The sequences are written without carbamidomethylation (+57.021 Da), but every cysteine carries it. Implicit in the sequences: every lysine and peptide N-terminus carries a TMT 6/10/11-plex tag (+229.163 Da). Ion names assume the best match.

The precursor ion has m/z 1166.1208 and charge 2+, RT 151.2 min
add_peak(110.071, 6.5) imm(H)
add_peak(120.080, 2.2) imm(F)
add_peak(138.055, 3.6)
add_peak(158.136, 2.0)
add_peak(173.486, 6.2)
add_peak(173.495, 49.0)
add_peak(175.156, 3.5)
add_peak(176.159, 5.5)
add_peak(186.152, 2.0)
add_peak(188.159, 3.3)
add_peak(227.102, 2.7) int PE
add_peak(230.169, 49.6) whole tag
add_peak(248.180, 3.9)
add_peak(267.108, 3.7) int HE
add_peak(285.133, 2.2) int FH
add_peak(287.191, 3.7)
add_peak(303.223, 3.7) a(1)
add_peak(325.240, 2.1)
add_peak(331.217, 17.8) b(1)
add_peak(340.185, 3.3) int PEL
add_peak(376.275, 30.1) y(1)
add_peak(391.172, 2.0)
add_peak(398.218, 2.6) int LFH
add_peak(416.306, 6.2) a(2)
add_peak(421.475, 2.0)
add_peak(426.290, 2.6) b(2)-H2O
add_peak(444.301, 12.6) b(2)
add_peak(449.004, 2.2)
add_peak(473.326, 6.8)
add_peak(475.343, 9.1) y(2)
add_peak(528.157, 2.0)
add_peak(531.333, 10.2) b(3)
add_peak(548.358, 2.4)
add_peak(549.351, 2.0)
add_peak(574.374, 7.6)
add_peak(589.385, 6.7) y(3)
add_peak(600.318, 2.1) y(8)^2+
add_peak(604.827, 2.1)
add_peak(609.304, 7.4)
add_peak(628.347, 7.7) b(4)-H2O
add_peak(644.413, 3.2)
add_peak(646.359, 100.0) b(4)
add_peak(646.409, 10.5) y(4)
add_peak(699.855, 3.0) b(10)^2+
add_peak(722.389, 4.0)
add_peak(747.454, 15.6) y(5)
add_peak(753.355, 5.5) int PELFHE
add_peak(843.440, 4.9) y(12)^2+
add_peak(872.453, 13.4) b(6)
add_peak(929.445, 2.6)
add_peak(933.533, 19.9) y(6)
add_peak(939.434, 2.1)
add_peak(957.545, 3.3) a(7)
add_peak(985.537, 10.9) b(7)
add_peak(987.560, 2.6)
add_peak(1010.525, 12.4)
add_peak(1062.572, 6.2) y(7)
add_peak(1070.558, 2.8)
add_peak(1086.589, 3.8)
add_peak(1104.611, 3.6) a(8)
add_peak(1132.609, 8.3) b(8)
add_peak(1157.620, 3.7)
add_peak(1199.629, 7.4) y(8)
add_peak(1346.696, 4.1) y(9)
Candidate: TLSDPELFHEWTGNVK
Match confidence: near certain, 99%
Not ruled out: none
Modifications: only the fixed ones | Elemental formula: C101[13C]8H165N23[15N]2O31 | Calculated mass: 2330.2312 Da | Precursor mass error: -1.8 ppm | Share of listed intensity explained: 71% | Bond coverage: 14 of 15 | Observed mass: 2330.227 Da

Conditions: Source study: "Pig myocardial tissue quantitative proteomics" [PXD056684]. Source organism: Sus scrofa domesticus. Sample conditions: strain: Large White; material: myocardial tissue. The proteins underwent trypsin digestion. These are HCD spectra acquired on Orbitrap Fusion.